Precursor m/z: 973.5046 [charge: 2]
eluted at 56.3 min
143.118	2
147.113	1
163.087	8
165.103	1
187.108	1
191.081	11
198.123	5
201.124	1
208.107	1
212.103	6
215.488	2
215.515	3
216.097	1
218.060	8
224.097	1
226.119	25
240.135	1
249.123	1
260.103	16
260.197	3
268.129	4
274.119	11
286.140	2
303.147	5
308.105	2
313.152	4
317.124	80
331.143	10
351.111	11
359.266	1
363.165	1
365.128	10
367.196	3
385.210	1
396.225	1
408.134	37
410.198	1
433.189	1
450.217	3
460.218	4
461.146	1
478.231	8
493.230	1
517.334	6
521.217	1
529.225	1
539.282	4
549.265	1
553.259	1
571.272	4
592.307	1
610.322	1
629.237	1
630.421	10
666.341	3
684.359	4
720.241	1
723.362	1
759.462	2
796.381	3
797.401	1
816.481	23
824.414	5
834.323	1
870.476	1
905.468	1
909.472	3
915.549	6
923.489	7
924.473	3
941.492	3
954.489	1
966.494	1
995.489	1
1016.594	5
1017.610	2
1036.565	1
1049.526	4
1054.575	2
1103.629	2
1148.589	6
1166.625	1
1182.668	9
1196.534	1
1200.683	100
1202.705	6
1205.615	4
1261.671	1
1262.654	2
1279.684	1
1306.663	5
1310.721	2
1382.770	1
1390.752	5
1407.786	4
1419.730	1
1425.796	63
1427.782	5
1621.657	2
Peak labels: y1 +K 147.113, y2 +L 260.197, y3 +V 359.266, y5 +GT 517.334, y6 +L 630.421, y7 +E 759.462, y8 +G 816.481, y9 +V 915.549, y10 +T 1016.594, y11 +S 1103.629, y12 +P 1200.683, y14 +PQ 1425.796, b1 +[+43.0058]-F 191.081, b2 +C[+57.0215] 351.111, b3 +G 408.134, b4 +L 521.217, y12-H2O 1182.668, y13-H2O 1310.721, y14-H2O 1407.786, a1 163.087, int(PQ-CO) 198.123, int(TV) 201.124, int(C[+57.0215]G) 218.060, int(PQ) 226.119, int(PST-H2O) 268.129, int(PST) 286.140, int(QPS) 313.152, int(C[+57.0215]GL) 331.143, int(PSTV) 385.210, int(GLPQ) 396.225, int(PSTVGE) 571.272, int(PQPSTV) 610.322
Top hit: [+43.0058]-FC[+57.0215]GLPQPSTVGELGTVLK
Conf.: strong, 90%
Chemical formula: C86H140N22O27S
Theoretical neutral mass: 1944.9979 Da
Precursor error: -1.7 ppm
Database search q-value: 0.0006
Protein match: Myeloperoxidase (Mpo, P11247)
Taxon: Mus musculus
Precursor neutral mass: 1944.995 Da
Residues the ladder does not order: P5-Q6, G14-T15

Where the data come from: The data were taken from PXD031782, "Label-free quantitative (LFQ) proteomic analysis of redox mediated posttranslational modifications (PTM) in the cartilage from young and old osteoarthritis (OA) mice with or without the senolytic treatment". Sample from Mus musculus. Proteins were proteolysed with trypsin. Acquisition instrument: Q Exactive HF.